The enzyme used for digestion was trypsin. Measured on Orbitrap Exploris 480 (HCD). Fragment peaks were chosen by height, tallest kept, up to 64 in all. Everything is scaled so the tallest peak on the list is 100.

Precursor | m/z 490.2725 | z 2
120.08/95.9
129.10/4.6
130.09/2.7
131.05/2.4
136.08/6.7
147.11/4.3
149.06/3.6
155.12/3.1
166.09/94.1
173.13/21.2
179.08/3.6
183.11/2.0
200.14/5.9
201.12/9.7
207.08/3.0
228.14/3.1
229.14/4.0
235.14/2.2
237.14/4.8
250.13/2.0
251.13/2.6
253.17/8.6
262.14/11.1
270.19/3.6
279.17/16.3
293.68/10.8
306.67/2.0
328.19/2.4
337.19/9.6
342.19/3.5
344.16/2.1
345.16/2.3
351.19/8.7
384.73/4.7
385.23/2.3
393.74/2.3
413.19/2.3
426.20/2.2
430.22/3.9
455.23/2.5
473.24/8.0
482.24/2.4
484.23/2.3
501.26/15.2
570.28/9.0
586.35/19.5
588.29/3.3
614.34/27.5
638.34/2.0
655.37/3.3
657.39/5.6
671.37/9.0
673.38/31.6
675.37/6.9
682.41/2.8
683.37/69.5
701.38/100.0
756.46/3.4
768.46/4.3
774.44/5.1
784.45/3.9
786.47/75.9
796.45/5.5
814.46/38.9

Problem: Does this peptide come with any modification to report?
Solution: Yes, the peptide carries carbamidomethylation on C3.

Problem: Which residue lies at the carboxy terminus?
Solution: Phenylalanine [F].

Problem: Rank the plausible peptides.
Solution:
  LRC[Carbamidomethyl]ALSLF (confidence 0.99)

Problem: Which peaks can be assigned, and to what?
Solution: 701.38 (b6); 120.08 (Imm-F); 166.09 (y1); 786.47 (a7); 683.37 (b6-H2O); 814.46 (b7); 673.38 (a6); 614.34 (b5); 173.13 (internal LS-CO); 586.35 (a5); 279.17 (y2); 501.26 (b4); 201.12 (internal LS); 351.19 (b6^2+); 253.17 (b2-NH3); 796.45 (b7-H2O); 430.22 (b3); 270.19 (b2); 342.19 (b6-H2O^2+); 251.13 (b4^2+); 484.23 (b4-NH3); 345.16 (internal C[Carbamidomethyl]AL); 413.19 (b3-NH3); 183.11 (internal LS-H2O)

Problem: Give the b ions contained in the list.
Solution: b2, b3, b4, b5, b6 and b7.

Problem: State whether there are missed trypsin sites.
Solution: No cut occurred after R2, so the count is 1.

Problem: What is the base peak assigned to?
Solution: The peak at m/z 701.38 is assigned to b6, which represents the first 6 residues (LRCALS), charge 1+.

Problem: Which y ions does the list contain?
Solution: y1 and y2.